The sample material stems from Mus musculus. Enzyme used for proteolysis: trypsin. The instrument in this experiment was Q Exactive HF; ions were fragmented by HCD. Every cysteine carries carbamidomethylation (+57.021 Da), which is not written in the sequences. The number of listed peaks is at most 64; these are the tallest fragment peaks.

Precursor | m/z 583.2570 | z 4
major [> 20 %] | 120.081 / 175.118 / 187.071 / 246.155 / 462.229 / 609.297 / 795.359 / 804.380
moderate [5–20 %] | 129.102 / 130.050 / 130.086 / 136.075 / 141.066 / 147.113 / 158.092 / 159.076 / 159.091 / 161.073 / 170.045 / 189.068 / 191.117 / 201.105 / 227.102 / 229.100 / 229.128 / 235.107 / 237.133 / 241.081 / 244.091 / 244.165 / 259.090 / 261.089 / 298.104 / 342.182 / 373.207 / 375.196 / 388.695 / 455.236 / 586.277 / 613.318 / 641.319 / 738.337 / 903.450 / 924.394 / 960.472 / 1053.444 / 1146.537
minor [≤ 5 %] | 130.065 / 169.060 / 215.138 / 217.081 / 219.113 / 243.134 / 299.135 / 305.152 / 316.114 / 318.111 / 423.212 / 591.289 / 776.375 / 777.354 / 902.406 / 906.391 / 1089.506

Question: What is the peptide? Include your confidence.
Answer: AFVHWYVGEGMEEGEFSEAR (0.99)

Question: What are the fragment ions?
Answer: 120.081 is imm(F), 136.075 is imm(Y), 158.092 is y1-NH3, 159.076 is internal-GE-CO, 159.091 is imm(W), 161.073 is internal-GM-CO, 169.060 is internal-GE-H2O, 175.118 is y1, 187.071 is internal-GE, 189.068 is internal-GM, 191.117 is a2, 201.105 is b2-H2O, 217.081 is internal-SE, 219.113 is b2, 229.128 is y2-NH3, 235.107 is internal-FS, 237.133 is internal-VH, 241.081 is internal-EE-H2O, 244.091 is internal-GEG, 246.155 is y2, 259.090 is internal-EE, 261.089 is internal-ME, 298.104 is internal-EEG-H2O, 305.152 is y5^2, 316.114 is internal-EEG, 318.111 is internal-EGM, 375.196 is y3, 423.212 is internal-VHW, 455.236 is b4, 462.229 is y4, 586.277 is internal-VHWY, 591.289 is y5-H2O, 609.297 is y5, 613.318 is a5, 641.319 is b5, 738.337 is y6, 777.354 is y7-H2O, 795.359 is y7, 804.380 is b6, 903.450 is b7, 906.391 is y8-H2O, 924.394 is y8, 960.472 is b8, 1053.444 is y9, 1089.506 is b9, 1146.537 is b10

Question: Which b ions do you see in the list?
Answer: b2, b4, b5, b6, b7, b8, b9 and b10.

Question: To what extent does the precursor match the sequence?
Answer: Calculated m/z 583.2600 implies an error of -5.2 ppm.

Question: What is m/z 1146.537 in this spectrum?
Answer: Assignment for m/z 1146.537: b10, i.e. the first 10 residues (AFVHWYVGEG), charge 1+.